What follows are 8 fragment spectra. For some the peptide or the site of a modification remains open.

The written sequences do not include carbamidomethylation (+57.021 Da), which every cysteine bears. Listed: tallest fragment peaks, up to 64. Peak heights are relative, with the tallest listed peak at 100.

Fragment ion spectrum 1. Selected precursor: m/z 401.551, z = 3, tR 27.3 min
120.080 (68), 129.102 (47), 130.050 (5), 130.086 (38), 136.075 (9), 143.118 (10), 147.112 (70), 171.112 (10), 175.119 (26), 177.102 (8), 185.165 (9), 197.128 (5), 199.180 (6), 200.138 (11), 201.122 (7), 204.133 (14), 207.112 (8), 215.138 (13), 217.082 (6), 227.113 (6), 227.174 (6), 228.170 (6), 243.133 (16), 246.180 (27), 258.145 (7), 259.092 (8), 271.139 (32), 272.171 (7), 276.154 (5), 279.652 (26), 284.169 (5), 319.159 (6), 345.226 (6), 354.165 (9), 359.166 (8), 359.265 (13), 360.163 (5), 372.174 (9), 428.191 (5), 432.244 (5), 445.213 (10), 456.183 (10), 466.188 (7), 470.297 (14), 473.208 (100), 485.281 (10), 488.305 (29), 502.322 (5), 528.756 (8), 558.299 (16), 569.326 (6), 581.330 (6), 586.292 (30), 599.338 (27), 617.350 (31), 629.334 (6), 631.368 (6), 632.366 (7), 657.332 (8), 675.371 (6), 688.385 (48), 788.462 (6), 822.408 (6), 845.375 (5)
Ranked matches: {"SRDNLEELVK": 0.99}
Marked peaks: y1-H2O (129.102), y1-NH3 (130.086), y1 (147.112), LE-CO internal (215.138), b2-NH3 (227.113), y2-H2O (228.170), LE internal (243.133), y2 (246.180), EE internal (259.092), LEE-H2O internal (354.165), b3 (359.166), y3 (359.265), LEE internal (372.174), a4 (445.213), b4-NH3 (456.183), y4-H2O (470.297), b4 (473.208), y4 (488.305), y9++ (558.299), b5 (586.292), y5-H2O (599.338), y5 (617.350)

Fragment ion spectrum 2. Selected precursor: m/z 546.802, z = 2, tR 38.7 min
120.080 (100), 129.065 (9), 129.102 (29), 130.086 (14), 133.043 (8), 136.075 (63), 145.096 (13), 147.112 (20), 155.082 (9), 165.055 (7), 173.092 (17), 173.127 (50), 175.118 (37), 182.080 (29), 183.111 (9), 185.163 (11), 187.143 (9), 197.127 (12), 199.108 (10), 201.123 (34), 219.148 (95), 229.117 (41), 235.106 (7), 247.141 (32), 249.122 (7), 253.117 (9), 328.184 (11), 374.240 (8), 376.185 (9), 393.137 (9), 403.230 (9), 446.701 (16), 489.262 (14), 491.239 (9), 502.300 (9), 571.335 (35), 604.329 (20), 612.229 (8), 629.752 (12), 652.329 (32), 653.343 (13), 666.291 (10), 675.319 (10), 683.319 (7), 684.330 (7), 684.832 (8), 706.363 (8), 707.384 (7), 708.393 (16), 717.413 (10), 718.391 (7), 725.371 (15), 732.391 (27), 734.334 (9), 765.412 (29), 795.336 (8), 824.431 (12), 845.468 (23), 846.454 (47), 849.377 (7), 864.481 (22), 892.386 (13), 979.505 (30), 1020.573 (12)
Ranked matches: {"FVELLSEGAK": 0.75}
Marked peaks: F immonium (120.080), y1-H2O (129.102), y1-NH3 (130.086), y1 (147.112), y2-NH3 (201.123), a2 (219.148), b2 (247.141), b3 (376.185), b4 (489.262), y5 (491.239), y6 (604.329), y7 (717.413), y8 (846.454)

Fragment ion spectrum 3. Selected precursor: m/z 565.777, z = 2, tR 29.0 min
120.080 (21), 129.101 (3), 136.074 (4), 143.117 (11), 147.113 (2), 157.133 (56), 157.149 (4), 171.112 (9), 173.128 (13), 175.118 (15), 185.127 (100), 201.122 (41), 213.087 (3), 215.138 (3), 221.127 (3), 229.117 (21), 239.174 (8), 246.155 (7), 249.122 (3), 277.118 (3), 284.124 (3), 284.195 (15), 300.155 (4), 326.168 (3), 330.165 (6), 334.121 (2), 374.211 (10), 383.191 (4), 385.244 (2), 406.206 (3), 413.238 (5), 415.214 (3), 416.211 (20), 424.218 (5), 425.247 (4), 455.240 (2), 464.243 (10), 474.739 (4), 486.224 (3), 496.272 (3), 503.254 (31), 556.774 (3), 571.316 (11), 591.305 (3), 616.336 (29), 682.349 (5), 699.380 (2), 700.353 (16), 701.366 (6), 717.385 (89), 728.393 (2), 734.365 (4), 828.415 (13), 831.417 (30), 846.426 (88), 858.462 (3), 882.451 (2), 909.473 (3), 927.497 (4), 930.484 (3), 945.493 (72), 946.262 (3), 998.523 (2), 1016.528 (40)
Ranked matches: no peptide assigned

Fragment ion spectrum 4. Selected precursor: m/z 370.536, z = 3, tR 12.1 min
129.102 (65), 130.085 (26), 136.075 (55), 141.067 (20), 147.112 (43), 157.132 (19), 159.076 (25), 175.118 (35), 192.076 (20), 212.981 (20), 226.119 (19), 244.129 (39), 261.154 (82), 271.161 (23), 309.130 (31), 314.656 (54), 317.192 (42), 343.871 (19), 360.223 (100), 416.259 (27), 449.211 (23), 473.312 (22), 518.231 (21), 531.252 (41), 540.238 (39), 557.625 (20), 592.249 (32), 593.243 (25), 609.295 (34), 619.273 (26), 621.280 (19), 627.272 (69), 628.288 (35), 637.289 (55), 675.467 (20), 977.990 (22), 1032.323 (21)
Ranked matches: {"YRESTIVNK": 0.95}
Marked peaks: y1-H2O (129.102), y1-NH3 (130.085), Y immonium (136.075), y1 (147.112), y2-NH3 (244.129), y2 (261.154), y3 (360.223), b3 (449.211), b4-H2O (518.231), a5 (609.295), b5-H2O (619.273), b5 (637.289)

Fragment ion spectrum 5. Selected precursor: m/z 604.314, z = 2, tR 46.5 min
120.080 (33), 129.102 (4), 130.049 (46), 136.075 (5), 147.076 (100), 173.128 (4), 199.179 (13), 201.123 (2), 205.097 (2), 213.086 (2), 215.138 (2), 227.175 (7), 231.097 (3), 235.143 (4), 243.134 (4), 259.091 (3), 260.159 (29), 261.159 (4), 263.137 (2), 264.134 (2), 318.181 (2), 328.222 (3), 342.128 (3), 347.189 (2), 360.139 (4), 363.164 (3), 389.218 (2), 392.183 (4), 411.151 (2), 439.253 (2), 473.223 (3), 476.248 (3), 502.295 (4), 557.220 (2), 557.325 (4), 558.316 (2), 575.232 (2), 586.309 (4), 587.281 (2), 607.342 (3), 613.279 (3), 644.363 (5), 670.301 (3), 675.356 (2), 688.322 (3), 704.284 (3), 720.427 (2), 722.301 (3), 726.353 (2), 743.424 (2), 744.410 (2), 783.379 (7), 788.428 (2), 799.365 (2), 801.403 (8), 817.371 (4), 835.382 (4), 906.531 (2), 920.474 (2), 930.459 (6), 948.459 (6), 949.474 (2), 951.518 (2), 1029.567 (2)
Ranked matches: {"ILTEESAGFLQ": 0.85}
Marked peaks: F immonium (120.080), y1-NH3 (130.049), y1 (147.076), a2 (199.179), GF internal (205.097), TE-H2O internal (213.086), LT internal (215.138), b2 (227.175), TE internal (231.097), y2-NH3 (243.134), EE internal (259.091), y2 (260.159), FL internal (261.159), GFL internal (318.181), b3 (328.222), TEE-H2O internal (342.128), TEE internal (360.139), SAGF internal (363.164), y3-H2O (389.218), b4-H2O (439.253), LTEE internal (473.223), a5 (558.316), b5 (586.309), b8-H2O (783.379), b8 (801.403), a9 (920.474), b9-H2O (930.459), b9 (948.459)

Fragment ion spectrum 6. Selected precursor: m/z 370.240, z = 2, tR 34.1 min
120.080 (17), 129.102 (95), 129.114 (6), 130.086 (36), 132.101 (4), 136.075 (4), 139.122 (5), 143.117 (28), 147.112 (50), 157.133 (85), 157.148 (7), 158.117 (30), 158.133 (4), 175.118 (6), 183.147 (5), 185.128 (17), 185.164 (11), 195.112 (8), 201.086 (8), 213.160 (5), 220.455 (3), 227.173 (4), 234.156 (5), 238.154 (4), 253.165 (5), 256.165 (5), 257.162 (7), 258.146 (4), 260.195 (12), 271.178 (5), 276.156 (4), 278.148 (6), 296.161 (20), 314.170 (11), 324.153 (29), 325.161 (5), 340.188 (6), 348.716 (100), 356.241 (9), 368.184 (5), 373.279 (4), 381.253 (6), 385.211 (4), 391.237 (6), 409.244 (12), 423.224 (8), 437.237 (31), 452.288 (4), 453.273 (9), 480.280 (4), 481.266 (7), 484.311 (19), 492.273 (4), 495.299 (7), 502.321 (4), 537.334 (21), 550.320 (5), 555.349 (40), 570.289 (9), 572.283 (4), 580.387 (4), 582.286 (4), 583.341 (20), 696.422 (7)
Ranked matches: no reliable match

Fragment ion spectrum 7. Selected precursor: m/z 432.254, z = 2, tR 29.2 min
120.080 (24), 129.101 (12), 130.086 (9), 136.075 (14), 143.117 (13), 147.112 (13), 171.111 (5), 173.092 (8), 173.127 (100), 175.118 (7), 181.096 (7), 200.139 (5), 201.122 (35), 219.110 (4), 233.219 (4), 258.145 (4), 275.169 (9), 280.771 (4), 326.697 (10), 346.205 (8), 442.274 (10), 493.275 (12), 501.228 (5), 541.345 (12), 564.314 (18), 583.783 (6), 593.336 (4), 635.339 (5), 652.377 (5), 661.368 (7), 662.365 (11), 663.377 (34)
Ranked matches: {"SIVAFAQK": 0.98}
Marked peaks: F immonium (120.080), y1-H2O (129.101), y1-NH3 (130.086), VA-CO internal (143.117), y1 (147.112), VA internal (171.111), a2 (173.127), b2 (201.122), AF internal (219.110), y2-NH3 (258.145), y2 (275.169), y3 (346.205), y4 (493.275), y5 (564.314), y6 (663.377)

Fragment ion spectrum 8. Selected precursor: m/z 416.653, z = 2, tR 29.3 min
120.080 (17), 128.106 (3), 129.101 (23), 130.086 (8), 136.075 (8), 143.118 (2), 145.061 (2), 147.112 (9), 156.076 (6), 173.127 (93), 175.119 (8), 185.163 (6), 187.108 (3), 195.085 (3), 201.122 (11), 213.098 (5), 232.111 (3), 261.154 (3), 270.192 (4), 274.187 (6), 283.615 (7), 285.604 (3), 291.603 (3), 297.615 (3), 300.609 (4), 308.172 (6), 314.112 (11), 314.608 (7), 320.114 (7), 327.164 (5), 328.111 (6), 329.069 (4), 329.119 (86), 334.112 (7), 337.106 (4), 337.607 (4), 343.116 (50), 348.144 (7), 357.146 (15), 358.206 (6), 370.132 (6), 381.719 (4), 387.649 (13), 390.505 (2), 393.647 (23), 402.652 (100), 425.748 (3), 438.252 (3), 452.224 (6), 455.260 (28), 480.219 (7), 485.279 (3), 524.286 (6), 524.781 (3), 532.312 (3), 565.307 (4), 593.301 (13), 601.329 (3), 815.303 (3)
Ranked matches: no confident match

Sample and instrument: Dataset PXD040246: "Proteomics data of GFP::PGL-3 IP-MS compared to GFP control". Species sampled: Caenorhabditis elegans. The sample: material: embryos; treatment: heat stress (26 °C); extract: GFP-Trap immunoprecipitation. Proteins were proteolysed with trypsin. How were the spectra acquired? On Orbitrap Exploris 480, using HCD.